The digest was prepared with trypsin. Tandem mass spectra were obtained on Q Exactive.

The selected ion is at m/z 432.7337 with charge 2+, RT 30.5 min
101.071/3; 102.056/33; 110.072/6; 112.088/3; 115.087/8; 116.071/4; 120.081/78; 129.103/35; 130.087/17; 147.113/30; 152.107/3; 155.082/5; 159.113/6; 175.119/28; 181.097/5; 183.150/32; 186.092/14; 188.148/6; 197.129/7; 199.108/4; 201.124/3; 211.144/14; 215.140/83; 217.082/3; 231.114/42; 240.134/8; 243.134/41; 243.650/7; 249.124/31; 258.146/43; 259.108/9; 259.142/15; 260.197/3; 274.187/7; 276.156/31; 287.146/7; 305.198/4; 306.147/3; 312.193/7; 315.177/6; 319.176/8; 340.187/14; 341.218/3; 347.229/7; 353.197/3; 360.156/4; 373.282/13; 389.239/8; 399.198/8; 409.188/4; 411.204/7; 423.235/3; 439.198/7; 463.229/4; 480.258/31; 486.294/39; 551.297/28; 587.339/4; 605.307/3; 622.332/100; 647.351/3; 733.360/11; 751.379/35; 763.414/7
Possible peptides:
- LEAAGFTR | firm, 99%
PTMs: none | Calculated monoisotopic mass: 863.4501 Da | Share of listed intensity explained: 55% | Cleavages seen: 6 of 7 | From protein: M18 family aminopeptidase (HMPREF9195_01583, A0AA87NQY1) | Position in protein: 32-39 | Stretches of unproven order: F6-T7
Interpreted peaks: y1 = 175.119, y3 = 423.235, y4 = 480.258, y5 = 551.297, y6 = 622.332, y7 = 751.379, b2 = 243.134, y2-NH3 = 259.142, y4-NH3 = 463.229, y6-NH3 = 605.307, y7-H2O = 733.360, a2 = 215.140, internal FT-H2O = 231.114, internal FT = 249.124, internal GFT = 306.147, imm. E = 102.056, imm. R-NH3 = 112.088, imm. F = 120.081